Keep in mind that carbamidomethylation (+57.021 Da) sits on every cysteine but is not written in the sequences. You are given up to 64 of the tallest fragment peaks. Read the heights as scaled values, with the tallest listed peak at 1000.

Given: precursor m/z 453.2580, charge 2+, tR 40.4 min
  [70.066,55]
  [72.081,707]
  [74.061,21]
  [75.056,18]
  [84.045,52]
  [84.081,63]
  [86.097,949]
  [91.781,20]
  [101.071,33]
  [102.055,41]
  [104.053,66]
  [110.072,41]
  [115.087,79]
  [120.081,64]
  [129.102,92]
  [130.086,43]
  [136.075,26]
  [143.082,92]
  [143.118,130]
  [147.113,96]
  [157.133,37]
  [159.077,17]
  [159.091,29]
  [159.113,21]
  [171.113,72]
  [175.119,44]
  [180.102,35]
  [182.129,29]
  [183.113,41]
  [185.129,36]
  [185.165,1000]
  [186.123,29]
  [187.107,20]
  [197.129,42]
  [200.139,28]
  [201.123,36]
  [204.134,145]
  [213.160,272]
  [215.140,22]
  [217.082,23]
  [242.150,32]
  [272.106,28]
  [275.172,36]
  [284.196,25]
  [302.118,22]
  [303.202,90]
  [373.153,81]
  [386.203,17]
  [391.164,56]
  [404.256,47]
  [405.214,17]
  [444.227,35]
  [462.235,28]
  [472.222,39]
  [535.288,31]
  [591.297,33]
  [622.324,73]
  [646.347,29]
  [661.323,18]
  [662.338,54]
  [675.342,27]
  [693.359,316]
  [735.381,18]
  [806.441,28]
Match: VIASMTVGK
Confidence in the match: fairly high
Share of listed intensity explained: 74% | Backbone bonds with an ion: 7 of 8 | Order taken from the database: M5-T6
Peak annotations: 147.113 -> y1; 204.134 -> y2; 303.202 -> y3; 535.288 -> y5; 622.324 -> y6; 693.359 -> y7; 806.441 -> y8; 213.160 -> b2; 284.196 -> b3; 129.102 -> y1-H2O; 130.086 -> y1-NH3; 186.123 -> y2-H2O; 187.107 -> y2-NH3; 675.342 -> y7-H2O; 185.165 -> a2; 157.133 -> internal IA-CO; 159.077 -> internal AS; 183.113 -> internal TV-H2O; 185.129 -> internal IA; 201.123 -> internal TV; 391.164 -> internal ASMT; 72.081 -> immonium V; 74.061 -> immonium T; 84.081 -> immonium K-NH3; 86.097 -> immonium L/I; 104.053 -> immonium M

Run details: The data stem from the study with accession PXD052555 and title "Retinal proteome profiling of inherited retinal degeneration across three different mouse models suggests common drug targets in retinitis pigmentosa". Source species: Mus musculus. Sample conditions: material: retina; genotype: wild type; health: healthy; time: postnatal day 38; setting: dark rearing to postnatal day 28, then cyclic light rearing for 9 days; sex: female. The peptides result from digestion with trypsin. Instrument used: Q Exactive. Fragmentation used: HCD.